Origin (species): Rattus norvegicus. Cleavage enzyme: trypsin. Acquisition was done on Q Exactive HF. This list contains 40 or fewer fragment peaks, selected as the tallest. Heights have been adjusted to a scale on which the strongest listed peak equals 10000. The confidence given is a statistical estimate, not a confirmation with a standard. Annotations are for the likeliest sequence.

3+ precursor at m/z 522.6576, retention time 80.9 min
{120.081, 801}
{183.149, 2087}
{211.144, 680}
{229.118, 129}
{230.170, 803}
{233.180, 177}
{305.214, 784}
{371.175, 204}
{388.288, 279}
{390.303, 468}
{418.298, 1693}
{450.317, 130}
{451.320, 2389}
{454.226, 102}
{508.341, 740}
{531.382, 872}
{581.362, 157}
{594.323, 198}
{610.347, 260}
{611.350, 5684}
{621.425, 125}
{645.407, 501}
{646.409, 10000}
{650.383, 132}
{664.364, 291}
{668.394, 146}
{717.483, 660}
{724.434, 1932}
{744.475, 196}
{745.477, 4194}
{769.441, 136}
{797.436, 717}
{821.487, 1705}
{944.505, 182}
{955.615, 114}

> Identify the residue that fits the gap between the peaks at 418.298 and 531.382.
Delta = 113.084; match: leucine or isoleucine (L/I) (residue mass 113.084).

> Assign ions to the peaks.
451.320 is y1 | 611.350 is y2 | 724.434 is y3 | 821.487 is y4 | 418.298 is b1 | 531.382 is b2 | 646.409 is b3 | 745.477 is b4 | 955.615 is b6 | 594.323 is y2-17 | 390.303 is a1 | 717.483 is a4 | 183.149 is internal PL-28 | 211.144 is internal PL | 229.118 is internal LD | 371.175 is internal PLC[Carbamidomethyl] | 305.214 is whole tag

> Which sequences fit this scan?
[TMTpro]-ILDVPLC[Carbamidomethyl]K[TMTpro]
Confidence in the match: 99%

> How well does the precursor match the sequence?
theoretical_mz=522.6575; error=+0.1 ppm.